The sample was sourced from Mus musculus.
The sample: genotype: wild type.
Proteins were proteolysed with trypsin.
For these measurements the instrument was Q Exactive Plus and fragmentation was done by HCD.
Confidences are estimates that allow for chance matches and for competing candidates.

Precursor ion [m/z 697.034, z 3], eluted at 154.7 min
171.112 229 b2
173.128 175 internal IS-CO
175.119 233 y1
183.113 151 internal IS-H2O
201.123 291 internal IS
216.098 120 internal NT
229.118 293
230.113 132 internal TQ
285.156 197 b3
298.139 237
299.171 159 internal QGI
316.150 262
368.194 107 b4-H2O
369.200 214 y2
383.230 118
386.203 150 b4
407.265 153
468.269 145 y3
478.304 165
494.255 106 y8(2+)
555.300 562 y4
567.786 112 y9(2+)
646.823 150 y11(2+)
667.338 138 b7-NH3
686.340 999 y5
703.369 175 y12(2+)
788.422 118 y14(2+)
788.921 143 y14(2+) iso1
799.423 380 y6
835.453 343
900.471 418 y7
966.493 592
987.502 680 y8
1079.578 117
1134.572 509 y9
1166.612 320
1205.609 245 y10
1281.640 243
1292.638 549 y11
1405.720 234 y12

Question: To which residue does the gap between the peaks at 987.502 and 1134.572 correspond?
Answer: Observed 147.070, residue mass 147.068, matched to phenylalanine (F).

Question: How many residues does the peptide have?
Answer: Residue count: 19.

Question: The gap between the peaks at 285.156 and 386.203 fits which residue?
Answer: Difference 101.047, in line with threonine (T) (residue mass 101.048).

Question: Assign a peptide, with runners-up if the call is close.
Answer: LGNTQGIISAFSTIMSVH(cam)R
Estimated probability: 90%